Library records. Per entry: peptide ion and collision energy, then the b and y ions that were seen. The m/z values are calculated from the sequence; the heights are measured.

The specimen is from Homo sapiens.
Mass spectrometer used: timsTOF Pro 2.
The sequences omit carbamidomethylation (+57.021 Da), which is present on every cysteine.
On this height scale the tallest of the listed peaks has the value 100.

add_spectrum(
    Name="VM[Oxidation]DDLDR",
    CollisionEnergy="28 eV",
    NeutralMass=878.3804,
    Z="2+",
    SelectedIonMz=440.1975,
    masses=[290.146,403.230,518.257,633.284,780.319],
    heights=[8,35,42,100,9],
    ion=["y2","y3","y4","y5","y6"]
)

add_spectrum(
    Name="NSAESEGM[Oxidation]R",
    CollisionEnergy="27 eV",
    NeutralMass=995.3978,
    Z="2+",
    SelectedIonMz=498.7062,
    masses=[273.119,379.176,508.218,595.250,724.293,795.330],
    heights=[20,20,47,24,40,100],
    ion=["b3","y3","y4","y5","y6","y7"]
)

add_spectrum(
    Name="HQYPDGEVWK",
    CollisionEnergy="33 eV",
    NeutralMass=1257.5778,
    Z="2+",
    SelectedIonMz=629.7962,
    masses=[266.125,333.192,429.188,432.261,561.303,618.325,641.268,698.289,733.352,827.332,830.404,926.400,993.468,1121.526],
    heights=[89,100,65,14,32,65,32,77,37,54,46,39,62,44],
    ion=["b2","y2","b3","y3","y4","y5","b5","b6","y6","b7","y7","b8","y8","y9"]
)

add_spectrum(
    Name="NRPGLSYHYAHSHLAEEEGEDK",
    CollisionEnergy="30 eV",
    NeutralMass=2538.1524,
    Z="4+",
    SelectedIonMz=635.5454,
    masses=[262.140,271.151,425.226,448.204,463.236,510.230,538.310,544.767,577.246,578.759,625.342,692.331,706.289,760.861,788.405,807.855,817.403,835.332,876.385,906.369,1019.453],
    heights=[51,44,12,25,45,25,42,50,24,10,35,100,22,24,27,35,24,12,44,10,37],
    ion=["y2","b2","b4","y4","b8 2+","y9 2+","b5","b9 2+","y5","y10 2+","b6","b12 2+","y6","b13 2+","b7","y14 2+","b14 2+","y7","y15 2+","y8","y9"]
)

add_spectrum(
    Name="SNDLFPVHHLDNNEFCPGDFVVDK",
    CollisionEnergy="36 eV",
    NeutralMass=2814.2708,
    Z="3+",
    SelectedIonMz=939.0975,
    masses=[262.140,317.109,361.208,430.193,577.262,607.345,816.874,876.446,890.408,1036.477,1104.974,1120.016,1193.550,1335.090],
    heights=[44,47,84,72,18,39,53,74,84,56,100,49,88,58],
    ion=["y2","b3","y3","b4","b5","y5","b14 2+","y8","b15 2+","y9","b19 2+","y19 2+","y20 2+","b23 2+"]
)